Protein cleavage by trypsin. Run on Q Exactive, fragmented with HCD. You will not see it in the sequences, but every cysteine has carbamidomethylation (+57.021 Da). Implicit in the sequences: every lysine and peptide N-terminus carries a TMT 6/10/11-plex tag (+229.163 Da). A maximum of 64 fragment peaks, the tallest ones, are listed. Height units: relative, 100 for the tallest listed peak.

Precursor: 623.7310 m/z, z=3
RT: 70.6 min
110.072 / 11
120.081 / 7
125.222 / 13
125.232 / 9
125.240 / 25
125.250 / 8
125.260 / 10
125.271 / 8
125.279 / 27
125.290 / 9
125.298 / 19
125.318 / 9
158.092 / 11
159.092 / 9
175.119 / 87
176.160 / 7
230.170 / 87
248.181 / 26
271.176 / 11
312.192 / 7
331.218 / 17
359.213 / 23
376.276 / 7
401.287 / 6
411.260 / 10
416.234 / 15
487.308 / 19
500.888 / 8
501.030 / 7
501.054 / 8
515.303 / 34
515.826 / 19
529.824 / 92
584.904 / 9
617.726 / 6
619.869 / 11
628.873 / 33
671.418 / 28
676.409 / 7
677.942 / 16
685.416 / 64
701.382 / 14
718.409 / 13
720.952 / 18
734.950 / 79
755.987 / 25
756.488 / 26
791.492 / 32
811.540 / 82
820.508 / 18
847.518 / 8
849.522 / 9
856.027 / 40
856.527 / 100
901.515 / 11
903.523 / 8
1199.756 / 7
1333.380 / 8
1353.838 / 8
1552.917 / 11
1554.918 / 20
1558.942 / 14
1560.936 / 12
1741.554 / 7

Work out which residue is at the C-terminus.
Arginine [R].

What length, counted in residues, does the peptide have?
A total of 12 residues.

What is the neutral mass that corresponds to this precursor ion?
Neutral mass = 3 × (m/z − 1.00728) = 1868.171 Da.

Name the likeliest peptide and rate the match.
EGVWKPTLVILR (prob. 0.99)

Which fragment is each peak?
b5^2+ 529.82, y1 175.12, tag ion 230.17, y7 811.54, b9^2+ 734.95, b8^2+ 685.42, b3 515.30, b7^2+ 628.87, b10^2+ 791.49, y11^2+ iso1 756.49, y11^2+ 755.99, b1 359.21, a3 487.31, a1 331.22, y9^2+ 677.94, b2 416.23, b4 701.38, y2-17 271.18, y1-17 158.09, b7-18^2+ 619.87, internal PTLV 411.26, immonium W 159.09, y8^2+ 584.90, internal PTL 312.19, b8-18^2+ 676.41, precursor-18^3+ 617.73, y3 401.29

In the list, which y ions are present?
y1, y3, y7, y8, y9 and y11.